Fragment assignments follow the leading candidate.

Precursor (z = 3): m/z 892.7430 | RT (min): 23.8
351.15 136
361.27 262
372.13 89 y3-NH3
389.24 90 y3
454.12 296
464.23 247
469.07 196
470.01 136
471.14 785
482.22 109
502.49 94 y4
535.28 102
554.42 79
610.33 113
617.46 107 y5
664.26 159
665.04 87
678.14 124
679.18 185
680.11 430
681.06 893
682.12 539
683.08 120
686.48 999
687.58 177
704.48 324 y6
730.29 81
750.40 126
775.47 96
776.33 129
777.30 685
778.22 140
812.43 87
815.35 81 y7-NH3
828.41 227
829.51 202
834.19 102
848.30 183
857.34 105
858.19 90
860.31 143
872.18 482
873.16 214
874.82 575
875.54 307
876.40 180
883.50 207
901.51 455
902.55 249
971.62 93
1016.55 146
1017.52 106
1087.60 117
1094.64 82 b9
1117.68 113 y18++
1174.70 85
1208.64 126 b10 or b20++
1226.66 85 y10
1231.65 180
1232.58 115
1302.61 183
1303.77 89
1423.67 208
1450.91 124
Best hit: VTELFM(+15.99)DNKNELDQC(+47.98)KSDLQNK
Reliability: very weak

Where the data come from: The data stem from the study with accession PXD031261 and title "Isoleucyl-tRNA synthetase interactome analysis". The origin of the sample is Homo sapiens. Anti-Flag M2 affinity purification from transiently transfected HEK293T lysates, Flag peptide elution, SDS-PAGE, in-gel trypsin digestion; EASY-nLC 1200 with PepMap C18 column coupled to Orbitrap Fusion Lumos; SEQUEST search. The sample was digested using trypsin. These are CID spectra acquired on Orbitrap Fusion Lumos. The fragment scans are low resolution (about ±0.5 m/z).